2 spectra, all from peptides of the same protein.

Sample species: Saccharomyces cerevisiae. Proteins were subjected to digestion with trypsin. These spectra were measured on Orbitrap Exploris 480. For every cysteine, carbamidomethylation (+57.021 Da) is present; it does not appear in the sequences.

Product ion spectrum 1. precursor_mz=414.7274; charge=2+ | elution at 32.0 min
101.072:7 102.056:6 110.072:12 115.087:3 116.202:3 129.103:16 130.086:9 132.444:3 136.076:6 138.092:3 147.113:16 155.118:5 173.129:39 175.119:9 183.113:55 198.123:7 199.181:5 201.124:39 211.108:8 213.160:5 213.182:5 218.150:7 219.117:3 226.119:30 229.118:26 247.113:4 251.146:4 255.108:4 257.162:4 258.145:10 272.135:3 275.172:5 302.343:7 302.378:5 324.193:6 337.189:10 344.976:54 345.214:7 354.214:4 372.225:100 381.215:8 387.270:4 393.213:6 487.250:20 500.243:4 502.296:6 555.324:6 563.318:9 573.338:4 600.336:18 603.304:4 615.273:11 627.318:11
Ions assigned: 372.225 (y3), 201.124 (a2), 229.118 (b2), 487.250 (y4), 600.336 (y5), 147.113 (y1), 129.103 (y1-H2O), 258.145 (y2-NH3), 130.086 (y1-NH3), 211.108 (b2-H2O), 101.072 (immonium Q), 102.056 (a1), 324.193 (b3-H2O), 275.172 (y2), 354.214 (y3-H2O), 257.162 (y2-H2O)
Best match: EVLDPQK
ID confidence: 0.99

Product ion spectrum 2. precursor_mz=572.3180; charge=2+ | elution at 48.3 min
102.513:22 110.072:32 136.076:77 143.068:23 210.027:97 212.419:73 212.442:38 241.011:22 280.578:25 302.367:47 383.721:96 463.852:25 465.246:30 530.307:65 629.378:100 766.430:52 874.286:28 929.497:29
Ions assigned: 629.378 (y5), 383.721 (y6++), 136.076 (immonium Y), 530.307 (y4), 766.430 (y6), 110.072 (immonium H), 465.246 (y7++), 929.497 (y7)
Best match: ITYHVQNLR
ID confidence: 0.99

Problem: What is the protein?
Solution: Peroxisomal acyl-coenzyme A thioester hydrolase 1 (TES1, P41903).

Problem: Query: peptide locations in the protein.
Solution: ITYHVQNLR (80-88), EVLDPQK (154-160).

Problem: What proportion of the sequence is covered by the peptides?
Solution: A total of 16 of 349 residues (5%).